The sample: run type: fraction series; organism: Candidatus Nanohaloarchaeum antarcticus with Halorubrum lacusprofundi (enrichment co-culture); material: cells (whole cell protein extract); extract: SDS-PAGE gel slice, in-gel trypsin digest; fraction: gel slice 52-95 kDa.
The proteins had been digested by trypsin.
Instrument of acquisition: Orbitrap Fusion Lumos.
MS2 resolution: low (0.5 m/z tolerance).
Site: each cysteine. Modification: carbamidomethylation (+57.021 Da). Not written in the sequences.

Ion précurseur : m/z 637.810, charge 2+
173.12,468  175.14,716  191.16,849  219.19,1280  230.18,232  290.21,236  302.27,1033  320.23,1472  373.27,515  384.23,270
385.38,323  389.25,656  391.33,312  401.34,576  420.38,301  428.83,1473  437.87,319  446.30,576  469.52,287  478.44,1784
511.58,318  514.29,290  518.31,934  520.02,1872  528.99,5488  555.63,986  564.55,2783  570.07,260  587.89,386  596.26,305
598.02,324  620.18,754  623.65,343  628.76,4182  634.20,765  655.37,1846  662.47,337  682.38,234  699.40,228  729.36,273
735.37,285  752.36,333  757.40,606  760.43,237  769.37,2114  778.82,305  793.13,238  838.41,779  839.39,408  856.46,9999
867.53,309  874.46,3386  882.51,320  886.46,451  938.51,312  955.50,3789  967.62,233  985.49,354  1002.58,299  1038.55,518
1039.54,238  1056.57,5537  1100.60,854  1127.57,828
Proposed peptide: FATVSNHEVDR
Confidence: 99%
Runners-up: n/a
Modifications: none
Formula: C54H83N17O19
Explained intensity: 78%
Bond coverage: 10 of 10
Measured neutral mass: 1273.605 Da
Order taken from the database: none
Peak identities: y1 = 175.14, y2 = 290.21, y3 = 389.25, y4 = 518.31, y5 = 655.37, y6 = 769.37, y6 2+ = 385.38, y7 = 856.46, y7 2+ = 428.83, y8 = 955.50, y8 2+ = 478.44, y9 = 1056.57, y9 2+ = 528.99, y10 = 1127.57, y10 2+ = 564.55, b2 = 219.19, b3 = 320.23, b7 = 757.40, b8 = 886.46, b9 = 985.49, b10 = 1100.60, y6-NH3 = 752.36, y7-H2O = 838.41, y8-NH3 = 938.51, y9-H2O = 1038.55, y9-H2O 2+ = 520.02, b3-H2O = 302.27, b4-H2O = 401.34, a2 = 191.16, a4 = 391.33, precursor-H2O 2+ = 628.76